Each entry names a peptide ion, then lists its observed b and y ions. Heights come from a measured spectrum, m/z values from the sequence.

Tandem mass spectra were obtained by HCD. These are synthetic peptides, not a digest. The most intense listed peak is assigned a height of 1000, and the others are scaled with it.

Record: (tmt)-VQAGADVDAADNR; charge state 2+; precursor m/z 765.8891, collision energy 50
985.515:40 <b8+>
771.420:240 <b6+>
760.358:30 <y7+>
661.290:10 <y6+>
656.393:70 <b5+>
585.356:180 <b4+>
546.263:210 <y5+>
528.334:110 <b3+>
475.226:20 <y4+>
457.297:360 <b2+>
404.189:30 <y3+>
329.239:470 <b1+>
289.162:1000 <y2+>
175.119:510 <y1+>

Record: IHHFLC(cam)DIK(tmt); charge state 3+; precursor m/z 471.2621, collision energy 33
923.419:60 <b7+>
764.417:90 <y4+>
649.847:40 <y8++>
648.362:90 <b5+>
604.387:250 <y3+>
581.318:40 <y7++>
535.278:160 <b4+>
489.360:330 <y2+>
462.213:120 <b7++>
404.700:30 <b6++>
388.209:210 <b3+>
382.712:20 <y4++>
376.276:1000 <y1+>
324.684:40 <b5++>
268.142:20 <b4++>
251.150:80 <b2+>
245.184:20 <y2++>

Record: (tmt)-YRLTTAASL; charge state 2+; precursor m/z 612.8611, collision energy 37
1093.620:50 <b8+>
1006.588:220 <b7+>
935.551:210 <b6+>
864.514:80 <b5+>
832.489:40 <y8+>
763.466:30 <b4+>
662.419:10 <b3+>
549.335:70 <b2+>
547.314:870 <b8++>
503.798:1000 <b7++>
468.279:770 <b6++>
432.761:250 <b5++>
393.234:90 <b1+>
382.237:70 <b4++>
290.171:60 <y3+>
219.134:900 <y2+>
132.102:370 <y1+>

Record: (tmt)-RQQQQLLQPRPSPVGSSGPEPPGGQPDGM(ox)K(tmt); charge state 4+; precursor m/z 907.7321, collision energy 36
1418.754:60 <b25++>
1354.725:50 <b24++>
1326.214:10 <b23++>
1252.732:40 <b8+>
1249.177:20 <b21++>
1228.619:60 <y10+>
1200.651:1000 <b20++>
1136.130:50 <b19++>
1131.567:120 <y9+>
1124.674:20 <b7+>
1087.603:320 <b18++>
1059.093:70 <b17++>
1034.514:50 <y8+>
1015.576:40 <b16++>
1011.590:10 <b6+>
977.492:20 <y7+>
972.060:40 <b15++>
943.550:40 <b14++>
845.489:10 <b12++>
833.121:30 <b21+++>
800.770:180 <b20+++>
792.412:320 <y5+>
757.755:30 <b19+++>
753.447:30 <b10++>
725.405:150 <b18+++>
706.397:40 <b17+++>
695.360:70 <y4+>
677.387:20 <b16+++>
626.870:40 <b8++>
614.813:560 <y10++>
580.333:150 <y3+>
566.287:80 <y9++>
562.841:30 <b7++>
523.311:20 <y2+>
506.298:30 <b6++>
449.756:20 <b5++>
396.710:240 <y5++>
386.271:20 <b1+>
376.276:90 <y1+>

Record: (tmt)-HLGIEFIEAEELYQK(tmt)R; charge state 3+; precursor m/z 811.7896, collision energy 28
1954.048:62 <y14+>
1897.027:12 <y13+>
1783.943:74 <y12+>
1654.900:99 <y11+>
1610.863:25 <b12+>
1507.832:111 <y10+>
1497.779:99 <b11+>
1394.748:296 <y9+>
1368.736:99 <b10+>
1265.705:247 <y8+>
1239.693:74 <b9+>
1194.668:161 <y7+>
1168.656:198 <b8+>
1130.125:346 <b15++>
1065.625:173 <y6+>
1039.614:161 <b7+>
1034.070:876 <y15++>
977.528:1000 <y14++>
949.017:148 <y13++>
936.583:173 <y5+>
926.530:333 <b6+>
892.475:333 <y12++>
827.954:321 <y11++>
823.499:198 <y4+>
805.935:25 <b12++>
779.461:691 <b5+>
754.420:123 <y10++>
749.393:185 <b11++>
697.878:136 <y9++>
684.872:136 <b10++>
660.435:99 <y3+>
650.419:247 <b4+>
633.356:457 <y8++>
620.350:136 <b9++>
597.838:49 <y7++>
584.832:284 <b8++>
537.335:296 <b3+>
533.316:370 <y6++>
532.377:49 <y2+>
520.311:123 <b7++>
480.313:531 <b2+>
468.795:395 <y5++>
463.768:469 <b6++>
412.253:74 <y4++>
390.234:383 <b5++>
367.229:1000 <b1+>
330.721:25 <y3++>
325.713:49 <b4++>
269.171:25 <b3++>
266.692:25 <y2++>
175.119:358 <y1+>

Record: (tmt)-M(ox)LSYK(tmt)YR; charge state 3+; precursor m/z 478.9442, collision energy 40
945.536:108 <y5+>
858.503:41 <y4+>
695.440:41 <y3+>
577.322:54 <b3+>
549.325:95 <b5++>
529.813:432 <y6++>
490.290:41 <b2+>
429.755:487 <y4++>
377.206:108 <b1+>
348.224:54 <y3++>
338.182:149 <y2+>
175.119:1000 <y1+>

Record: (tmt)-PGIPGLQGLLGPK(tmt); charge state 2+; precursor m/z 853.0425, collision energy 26
1378.862:10 <y12+>
1232.756:40 <b11+>
1208.756:370 <y10+>
1175.735:90 <b10+>
1111.704:10 <y9+>
1062.651:40 <b9+>
949.567:10 <b8+>
941.598:40 <y7+>
892.545:40 <b7+>
813.540:80 <y6+>
764.487:50 <b6+>
651.403:20 <b5+>
643.434:70 <y4+>
604.882:100 <y10++>
594.381:10 <b4+>
530.350:260 <y3+>
497.328:1000 <b3+>
473.328:150 <y2+>
384.244:80 <b2+>
376.276:20 <y1+>

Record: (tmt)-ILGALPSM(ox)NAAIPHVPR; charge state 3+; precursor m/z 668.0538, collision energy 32
1397.802:20 <b12+>
1284.718:20 <b11+>
1208.620:10 <y11+>
1028.601:20 <b8+>
974.553:90 <y9+>
881.566:60 <b7+>
865.995:10 <b15++>
860.510:70 <y8+>
816.461:20 <b14++>
789.473:290 <y7+>
718.436:140 <y6+>
697.481:1000 <b5+>
653.340:100 <y12++>
605.352:890 <y5+>
584.397:370 <b4+>
561.298:20 <y10++>
513.360:40 <b3+>
508.299:50 <y4+>
487.780:10 <y9++>
456.338:40 <b2+>
371.240:70 <y3+>
359.722:20 <y6++>
343.254:50 <b1+>
303.180:290 <y5++>
272.172:210 <y2+>
254.653:50 <y4++>
175.119:30 <y1+>

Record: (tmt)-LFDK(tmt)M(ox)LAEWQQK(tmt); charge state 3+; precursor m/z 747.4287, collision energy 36
1865.003:40 <b11+>
1422.807:30 <b8+>
1293.764:30 <b7+>
1131.636:140 <y7+>
1018.552:380 <y6+>
962.608:60 <b4+>
949.516:100 <y11++>
947.515:410 <y5+>
933.005:60 <b11++>
875.982:30 <y10++>
868.976:50 <b10++>
818.472:840 <y4+>
804.947:90 <b9++>
711.907:290 <b8++>
647.386:170 <b7++>
632.393:580 <y3+>
611.867:170 <b6++>
605.350:1000 <b3+>
555.325:120 <b5++>
504.334:690 <y2+>
490.323:190 <b2+>
481.807:210 <b4++>
376.276:590 <y1+>
343.254:390 <b1+>

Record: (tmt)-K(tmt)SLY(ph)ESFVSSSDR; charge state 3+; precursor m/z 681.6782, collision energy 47
1013.453:20 <y9+>
884.411:70 <y8+>
797.379:40 <y7+>
787.544:20 <b3+>
674.460:30 <b2+>
650.310:110 <y6+>
623.828:60 <b6++>
587.428:80 <b1+>
580.312:120 <b5++>
551.242:210 <y5+>
515.791:90 <b4++>
464.210:80 <y4+>
394.276:200 <b3++>
377.178:70 <y3+>
337.734:220 <b2++>
294.218:130 <b1++>
290.146:70 <y2+>
175.119:1000 <y1+>

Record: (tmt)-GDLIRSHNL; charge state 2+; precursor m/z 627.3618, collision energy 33
967.532:50 <y8+>
852.505:510 <y7+>
784.488:80 <b5+>
739.421:130 <y6+>
626.337:140 <y5+>
561.815:780 <b8++>
515.303:210 <b3+>
504.793:610 <b7++>
470.236:170 <y4+>
436.264:130 <b6++>
402.219:1000 <b2+>
392.748:260 <b5++>
383.204:170 <y3+>
287.192:80 <b1+>
246.145:70 <y2+>